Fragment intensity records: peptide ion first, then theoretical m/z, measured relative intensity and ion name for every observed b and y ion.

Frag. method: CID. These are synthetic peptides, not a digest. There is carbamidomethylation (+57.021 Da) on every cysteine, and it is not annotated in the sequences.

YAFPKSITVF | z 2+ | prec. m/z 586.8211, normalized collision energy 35
166.086 6 y1
235.108 27 b2
265.155 14 y2
304.166 1 b5 2+
366.202 3 y3
382.176 53 b3
396.237 2 y7 2+
404.224 2 b7 2+
454.747 14 b8 2+
469.771 41 y8 2+
479.229 4 b4
479.286 4 y4
504.282 88 b9 2+
505.289 21 y9 2+
566.318 7 y5
607.324 1 b5
694.356 6 b6
694.413 6 y6
791.466 73 y7
807.440 10 b7
908.488 48 b8
938.535 31 y8
1007.556 100 b9
1009.572 4 y9

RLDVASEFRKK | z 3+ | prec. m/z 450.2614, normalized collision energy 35
138.108 1 y2 2+
147.113 10 y1
242.648 1 b4 2+
270.192 2 b2
275.208 2 y2
278.166 1 b5 2+
289.692 23 y4 2+
321.682 1 b6 2+
354.214 3 y5 2+
385.219 42 b3
386.203 12 b7 2+
397.730 21 y6 2+
431.309 15 y3
433.248 10 y7 2+
482.782 37 y8 2+
484.288 39 b4
537.788 12 b9 2+
540.296 3 y9 2+
555.325 30 b5
578.377 18 y4
596.838 5 y10 2+
601.836 100 b10 2+
642.357 7 b6
707.420 6 y5
771.400 23 b7
794.452 12 y6
865.489 1 y7
918.468 1 b8
1079.584 1 y9

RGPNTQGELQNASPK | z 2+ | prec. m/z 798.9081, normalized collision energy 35
244.166 18 y2
311.183 1 b3
331.198 14 y3
356.180 1 b7 2+
379.214 1 y7 2+
402.235 4 y4
420.702 1 b8 2+
425.226 4 b4
472.246 1 y9 2+
477.244 2 b9 2+
516.278 9 y5
526.273 4 b5
536.275 1 y10 2+
541.273 3 b10 2+
586.799 1 y11 2+
598.294 6 b11 2+
633.813 22 b12 2+
644.336 5 y6
654.332 16 b6
677.329 5 b13 2+
692.347 1 y13 2+
711.353 5 b7
725.855 2 b14 2+
757.420 17 y7
840.396 36 b8
886.463 1 y8
943.484 7 y9
953.480 25 b9
1071.543 2 y10
1081.538 37 b10
1172.591 2 y11
1195.581 15 b11
1266.619 35 b12
1286.634 1 y12
1353.651 100 b13
1383.686 1 y13
1440.708 4 y14
1450.703 1 b14

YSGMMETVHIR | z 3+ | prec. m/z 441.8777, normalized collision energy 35
175.119 2 y1
213.135 1 y3 2+
251.103 16 b2
262.669 1 y4 2+
288.203 2 y2
308.124 1 b3
313.193 2 y5 2+
377.714 1 y6 2+
425.262 6 y3
443.234 1 y7 2+
508.754 7 y8 2+
518.715 1 b9 2+
524.330 2 y4
537.265 100 y9 2+
570.205 1 b5
575.257 1 b10 2+
580.781 38 y10 2+
625.378 3 y5
699.248 1 b6
754.421 2 y6
800.295 1 b7
885.461 1 y7
899.364 1 b8

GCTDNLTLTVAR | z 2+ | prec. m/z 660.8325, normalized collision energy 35
218.059 7 b2
246.156 24 y2
319.107 4 b3
345.224 27 y3
387.248 1 y7 2+
434.134 7 b4
444.269 2 y8 2+
446.272 100 y4
548.177 8 b5
552.306 17 y10 2+
559.356 53 y5
632.322 5 y11 2+
660.404 1 y6
661.261 1 b6
762.309 9 b7
773.488 29 y7
875.393 31 b8
887.531 24 y8
976.440 11 b9
1002.558 28 y9
1075.509 16 b10
1103.605 57 y10
1146.546 7 b11

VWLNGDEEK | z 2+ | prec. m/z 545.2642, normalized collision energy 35
276.155 2 y2
286.155 44 b2
289.127 1 y5 2+
346.148 1 y6 2+
399.239 8 b3
402.690 1 y7 2+
405.198 1 y3
495.730 10 y8 2+
513.282 4 b4
520.225 1 y4
570.303 1 b5
577.246 7 y5
685.330 1 b6
691.289 28 y6
804.373 100 y7
814.373 1 b7
943.416 1 b8
990.453 5 y8

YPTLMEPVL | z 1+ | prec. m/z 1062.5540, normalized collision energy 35
328.223 4 y3
362.171 1 b3
457.266 6 y4
475.255 6 b4
588.306 9 y5
606.296 7 b5
701.390 2 y6
735.338 100 b6
802.438 2 y7
832.391 4 b7
899.491 2 y8
931.459 40 b8

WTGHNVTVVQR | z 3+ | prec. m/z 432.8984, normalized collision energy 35
152.092 1 y2 2+
175.119 6 y1
201.627 16 y3 2+
251.161 15 y4 2+
288.134 16 b2
298.632 2 b5 2+
301.685 10 y5 2+
303.178 31 y2
345.156 1 b3
348.167 35 b6 2+
398.690 22 b7 2+
402.246 100 y3
408.240 10 y7 2+
448.225 12 b8 2+
476.770 6 y8 2+
482.215 4 b4
497.759 6 b9 2+
501.314 78 y4
505.281 97 y9 2+
555.804 43 y10 2+
561.788 4 b10 2+
596.258 3 b5
602.362 81 y5
695.326 8 b6
701.430 4 y6
796.374 6 b7
815.473 3 y7
895.442 3 b8
994.510 1 b9